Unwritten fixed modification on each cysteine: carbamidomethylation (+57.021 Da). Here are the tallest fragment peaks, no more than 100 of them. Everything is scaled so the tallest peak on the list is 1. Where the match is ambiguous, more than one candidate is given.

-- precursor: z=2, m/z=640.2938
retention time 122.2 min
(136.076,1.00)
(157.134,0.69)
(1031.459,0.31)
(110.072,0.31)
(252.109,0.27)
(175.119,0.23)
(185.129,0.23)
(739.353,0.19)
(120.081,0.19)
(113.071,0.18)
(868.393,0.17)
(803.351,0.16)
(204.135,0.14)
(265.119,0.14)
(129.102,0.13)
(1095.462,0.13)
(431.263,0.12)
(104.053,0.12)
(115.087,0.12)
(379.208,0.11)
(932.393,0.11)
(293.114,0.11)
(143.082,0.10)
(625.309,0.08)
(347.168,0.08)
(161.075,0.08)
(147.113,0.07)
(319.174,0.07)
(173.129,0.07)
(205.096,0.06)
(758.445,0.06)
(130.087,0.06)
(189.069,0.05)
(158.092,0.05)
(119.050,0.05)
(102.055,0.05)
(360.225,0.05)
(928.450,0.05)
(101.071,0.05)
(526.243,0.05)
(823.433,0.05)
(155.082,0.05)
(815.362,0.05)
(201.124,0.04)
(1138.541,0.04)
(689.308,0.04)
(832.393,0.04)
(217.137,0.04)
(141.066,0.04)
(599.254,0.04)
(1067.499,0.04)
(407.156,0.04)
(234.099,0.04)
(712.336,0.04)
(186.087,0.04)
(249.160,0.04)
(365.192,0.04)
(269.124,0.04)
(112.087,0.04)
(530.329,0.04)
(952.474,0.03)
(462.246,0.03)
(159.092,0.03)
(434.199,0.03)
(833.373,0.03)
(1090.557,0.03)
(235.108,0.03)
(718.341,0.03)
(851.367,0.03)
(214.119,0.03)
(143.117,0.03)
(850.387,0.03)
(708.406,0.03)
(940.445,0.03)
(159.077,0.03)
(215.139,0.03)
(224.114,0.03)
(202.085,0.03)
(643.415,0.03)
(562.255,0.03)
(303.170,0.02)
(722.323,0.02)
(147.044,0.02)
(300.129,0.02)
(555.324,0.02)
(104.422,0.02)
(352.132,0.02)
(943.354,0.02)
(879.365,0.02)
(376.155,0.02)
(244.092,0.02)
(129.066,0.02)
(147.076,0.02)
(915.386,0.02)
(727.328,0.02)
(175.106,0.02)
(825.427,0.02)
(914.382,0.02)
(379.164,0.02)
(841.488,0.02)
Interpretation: AIYENYM(ox)GFR
Chance of being right: 0.99
Chemical formula: C58H82N14O17S | Precursor mass error: +2.1 ppm | Cleavages seen: 7 of 9 | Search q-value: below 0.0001 | Organism: Bordetella bronchiseptica
Fragment assignments:
- y1, 175.119
- y3, 379.208
- y4, 526.243
- y5, 689.308
- y6, 803.351
- y7, 932.393
- y8, 1095.462
- b2, 185.129
- y1-NH3, 158.092
- y4-CH4SO, 462.246
- y5-CH4SO, 625.309
- y6-CH4SO, 739.353
- y7-CH4SO, 868.393
- y7-H2O, 914.382
- y8-CH4SO, 1031.459
- a2, 157.134
- int. M(ox)GF, 352.132
- int. YEN, 407.156
- imm E, 102.055
- imm M, 104.053
- imm R-NH3, 112.087
- imm F, 120.081
- imm Y, 136.076
- y7-H2O 13C, 915.386

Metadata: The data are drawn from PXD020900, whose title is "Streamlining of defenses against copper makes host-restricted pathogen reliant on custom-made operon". Sampled organism(s): Bordetella bronchiseptica. Sample details: material: cells; medium: Stainer-Scholte medium. The digestion used trypsin. Instrument = Q Exactive.